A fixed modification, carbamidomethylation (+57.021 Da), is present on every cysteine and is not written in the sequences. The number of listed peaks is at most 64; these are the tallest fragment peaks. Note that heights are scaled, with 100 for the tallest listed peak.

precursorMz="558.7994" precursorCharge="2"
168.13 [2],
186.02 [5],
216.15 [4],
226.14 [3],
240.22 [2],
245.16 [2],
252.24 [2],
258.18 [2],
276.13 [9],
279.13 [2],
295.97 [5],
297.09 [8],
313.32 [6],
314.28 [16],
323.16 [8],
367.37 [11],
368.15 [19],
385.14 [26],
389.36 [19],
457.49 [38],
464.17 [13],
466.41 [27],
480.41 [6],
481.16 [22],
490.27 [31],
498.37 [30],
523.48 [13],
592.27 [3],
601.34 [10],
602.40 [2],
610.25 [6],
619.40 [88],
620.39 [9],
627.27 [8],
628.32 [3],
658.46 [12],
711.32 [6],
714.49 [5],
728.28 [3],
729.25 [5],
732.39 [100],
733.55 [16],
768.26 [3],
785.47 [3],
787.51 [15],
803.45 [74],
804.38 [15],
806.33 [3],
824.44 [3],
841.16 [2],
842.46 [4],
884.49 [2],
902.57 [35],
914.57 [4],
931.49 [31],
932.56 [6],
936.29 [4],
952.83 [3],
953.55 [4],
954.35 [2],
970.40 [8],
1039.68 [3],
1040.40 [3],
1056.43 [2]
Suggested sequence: ANQAIQ[Deamidated]TLEK
Estimated confidence: 99%
Elemental formula: C47H81N13O18; Monoisotopic mass: 1115.5823 Da; Mass error: +1.8 ppm; Cleavages seen: 9 of 9; Source protein: DNA integrity scanning protein DisA (disA, P37573); Protein positions: 156-165
Ion assignments: 168.13 -> b2-H2O, 186.02 -> b2, 258.18 -> y2-H2O, 276.13 -> y2, 297.09 -> b3-NH3, 368.15 -> b4-NH3, 385.14 -> b4, 389.36 -> y3, 466.41 -> y8²⁺, 481.16 -> b5-NH3, 490.27 -> y4, 498.37 -> b5, 523.48 -> y9²⁺, 601.34 -> y5-H2O, 602.40 -> y5-H2O iso1, 610.25 -> b6-NH3, 619.40 -> y5, 620.39 -> y5 iso1, 627.27 -> b6, 628.32 -> b6 iso1, 711.32 -> b7-NH3, 714.49 -> y6-H2O, 728.28 -> b7, 732.39 -> y6, 733.55 -> y6 iso1, 785.47 -> y7-H2O, 803.45 -> y7, 804.38 -> y7 iso1, 824.44 -> b8-NH3, 931.49 -> y8, 932.56 -> y8 iso1, 953.55 -> b9-NH3, 954.35 -> b9-NH3 iso1, 970.40 -> b9

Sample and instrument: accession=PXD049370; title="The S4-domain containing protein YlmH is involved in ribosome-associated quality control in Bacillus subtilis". The sample material stems from Bacillus subtilis subsp. subtilis str. 168. Proteolysis was carried out with trypsin. The instrument was Q Exactive Plus. MS2 resolution: low (0.5 m/z tolerance).